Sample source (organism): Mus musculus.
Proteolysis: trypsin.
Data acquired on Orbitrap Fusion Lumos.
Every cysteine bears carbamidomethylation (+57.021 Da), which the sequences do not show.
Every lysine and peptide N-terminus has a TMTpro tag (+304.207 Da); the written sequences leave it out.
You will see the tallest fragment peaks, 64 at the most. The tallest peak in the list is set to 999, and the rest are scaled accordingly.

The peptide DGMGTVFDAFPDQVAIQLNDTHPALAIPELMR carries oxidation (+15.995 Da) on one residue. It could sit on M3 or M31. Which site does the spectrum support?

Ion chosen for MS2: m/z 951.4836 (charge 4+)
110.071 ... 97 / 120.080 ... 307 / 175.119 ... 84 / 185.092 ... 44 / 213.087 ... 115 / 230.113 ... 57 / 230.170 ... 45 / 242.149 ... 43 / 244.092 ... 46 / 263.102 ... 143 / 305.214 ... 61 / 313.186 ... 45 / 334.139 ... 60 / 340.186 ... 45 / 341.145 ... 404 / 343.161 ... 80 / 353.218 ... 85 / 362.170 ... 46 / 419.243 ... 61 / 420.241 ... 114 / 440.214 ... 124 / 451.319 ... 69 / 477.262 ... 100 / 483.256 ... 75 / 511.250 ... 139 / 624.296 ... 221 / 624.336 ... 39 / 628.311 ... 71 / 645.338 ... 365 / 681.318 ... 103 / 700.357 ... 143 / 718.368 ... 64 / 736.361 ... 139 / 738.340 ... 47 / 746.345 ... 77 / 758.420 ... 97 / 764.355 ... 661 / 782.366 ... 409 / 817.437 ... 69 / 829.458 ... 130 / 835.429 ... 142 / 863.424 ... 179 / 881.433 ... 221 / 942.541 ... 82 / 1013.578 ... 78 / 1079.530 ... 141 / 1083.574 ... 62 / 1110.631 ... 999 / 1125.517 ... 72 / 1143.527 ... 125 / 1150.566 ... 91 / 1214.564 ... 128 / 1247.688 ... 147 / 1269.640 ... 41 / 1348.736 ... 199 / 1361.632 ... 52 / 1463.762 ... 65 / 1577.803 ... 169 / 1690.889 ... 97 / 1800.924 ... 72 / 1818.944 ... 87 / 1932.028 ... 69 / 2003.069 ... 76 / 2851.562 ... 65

Ion evidence (y5 at 645.338, b5 at 782.366 and y10 at 1110.631) fits M3, not M31. The modification resides on M3; written in full, DGM(+15.99)GTVFDAFPDQVAIQLNDTHPALAIPELMR.

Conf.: confident, 99%
Labelled peaks: 110.07 [imm H], 120.08 [imm F], 175.12 [y1], 185.09 [internal PD-28], 213.09 [internal PD], 242.15 [internal IQ], 244.09 [internal DQ], 263.10 [internal FD], 305.21 [tag ion], 313.19 [internal AIQ], 334.14 [internal FDA], 340.19 [internal IPE], 341.15 [internal PDQ], 343.16 [internal DQV], 353.22 [internal PALA], 362.17 [internal VFD], 419.24 [y3], 420.24 [b1], 440.21 [internal PDQV], 477.26 [b2], 511.25 [internal PDQVA], 624.30 [b3], 624.34 [internal PDQVAI], 628.31 [y5-17], 645.34 [y5], 681.32 [b4], 718.37 [b5-64], 758.42 [y6], 764.36 [b5-18], 782.37 [b5], 817.44 [b6-64], 829.46 [y7], 863.42 [b6-18], 881.43 [b6], 942.54 [y8], 1013.58 [y9], 1079.53 [b8-64], 1110.63 [y10], 1125.52 [b8-18], 1143.53 [b8], 1150.57 [b9-64], 1214.56 [b9], 1247.69 [y11], 1348.74 [y12], 1361.63 [b10], 1463.76 [y13], 1577.80 [y14], 1690.89 [y15], 1800.92 [y16-18], 1818.94 [y16], 1932.03 [y17], 2003.07 [y18]